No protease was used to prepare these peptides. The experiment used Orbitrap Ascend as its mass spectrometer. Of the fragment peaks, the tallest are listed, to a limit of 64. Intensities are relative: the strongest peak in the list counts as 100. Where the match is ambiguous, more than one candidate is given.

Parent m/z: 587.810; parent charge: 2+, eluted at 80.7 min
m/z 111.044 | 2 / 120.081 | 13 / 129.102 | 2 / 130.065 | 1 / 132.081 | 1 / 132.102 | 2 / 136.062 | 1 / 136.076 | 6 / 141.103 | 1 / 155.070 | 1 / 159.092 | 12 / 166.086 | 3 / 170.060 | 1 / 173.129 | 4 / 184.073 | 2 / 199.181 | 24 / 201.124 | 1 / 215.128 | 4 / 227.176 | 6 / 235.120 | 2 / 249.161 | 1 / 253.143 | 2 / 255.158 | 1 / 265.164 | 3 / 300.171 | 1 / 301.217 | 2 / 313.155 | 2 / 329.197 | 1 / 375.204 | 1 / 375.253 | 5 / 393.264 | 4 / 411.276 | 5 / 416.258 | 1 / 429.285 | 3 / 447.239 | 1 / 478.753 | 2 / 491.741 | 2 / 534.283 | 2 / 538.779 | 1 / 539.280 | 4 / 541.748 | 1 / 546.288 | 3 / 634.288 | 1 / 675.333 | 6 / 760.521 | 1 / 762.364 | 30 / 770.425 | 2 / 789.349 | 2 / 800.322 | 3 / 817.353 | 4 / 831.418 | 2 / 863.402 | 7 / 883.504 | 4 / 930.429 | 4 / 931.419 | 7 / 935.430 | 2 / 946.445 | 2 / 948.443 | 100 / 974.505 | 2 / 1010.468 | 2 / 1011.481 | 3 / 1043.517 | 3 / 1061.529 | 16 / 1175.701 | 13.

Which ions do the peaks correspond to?
132.102 = y1; 159.092 = imm. W; 199.181 = a2; 227.176 = b2; 300.171 = int LW; 546.288 = y4; 675.333 = y5; 762.364 = y6; 930.429 = y7-H2O; 931.419 = y7-NH3; 948.443 = y7; 1043.517 = b8; 1061.529 = y8

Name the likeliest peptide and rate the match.
ILWSEREEI, 99%

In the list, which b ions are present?
b2 and b8.

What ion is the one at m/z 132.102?
The peak at m/z 132.102 is y1: the last residue (I), charge 1+.